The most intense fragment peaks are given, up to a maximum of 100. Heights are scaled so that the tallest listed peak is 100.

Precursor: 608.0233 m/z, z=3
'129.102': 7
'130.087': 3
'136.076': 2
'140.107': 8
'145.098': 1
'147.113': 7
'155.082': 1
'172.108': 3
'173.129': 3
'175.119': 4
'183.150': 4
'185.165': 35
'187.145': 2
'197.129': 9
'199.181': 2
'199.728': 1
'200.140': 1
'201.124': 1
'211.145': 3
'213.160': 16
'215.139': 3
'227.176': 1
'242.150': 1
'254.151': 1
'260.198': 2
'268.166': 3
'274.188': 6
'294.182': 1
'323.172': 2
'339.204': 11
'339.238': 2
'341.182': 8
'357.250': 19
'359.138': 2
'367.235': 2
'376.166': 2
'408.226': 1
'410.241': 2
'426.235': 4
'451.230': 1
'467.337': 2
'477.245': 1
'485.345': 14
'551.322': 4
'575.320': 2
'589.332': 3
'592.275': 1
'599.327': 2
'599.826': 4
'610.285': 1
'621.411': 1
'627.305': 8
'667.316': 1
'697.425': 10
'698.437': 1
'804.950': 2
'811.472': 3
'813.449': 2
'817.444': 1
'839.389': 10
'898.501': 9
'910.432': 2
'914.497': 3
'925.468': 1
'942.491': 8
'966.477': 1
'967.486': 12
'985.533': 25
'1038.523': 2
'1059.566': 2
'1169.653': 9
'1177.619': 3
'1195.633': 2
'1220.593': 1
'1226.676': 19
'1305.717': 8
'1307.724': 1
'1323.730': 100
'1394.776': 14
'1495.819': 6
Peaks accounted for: 147.113 -> y1 | 260.198 -> y2 | 357.250 -> y3 | 485.345 -> y4 | 697.425 -> y6 | 811.472 -> y7 | 898.501 -> y8 | 985.533 -> y9 | 213.160 -> b2 | 129.102 -> y1-H2O | 130.087 -> y1-NH3 | 339.238 -> y3-H2O | 467.337 -> y4-H2O | 185.165 -> a2 | 341.182 -> int(PDK) | 551.322 -> int(PDKPI)
Suggested sequence: VIITAPGK[Carbamidomethyl]SSNPDKPIK
Confidence: moderate
Measured neutral mass: 1821.048 Da

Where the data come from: Recorded for this sample: organism: Treponema phagedenis; material: cell pellet. Proteolysis: trypsin. Measured on Q Exactive.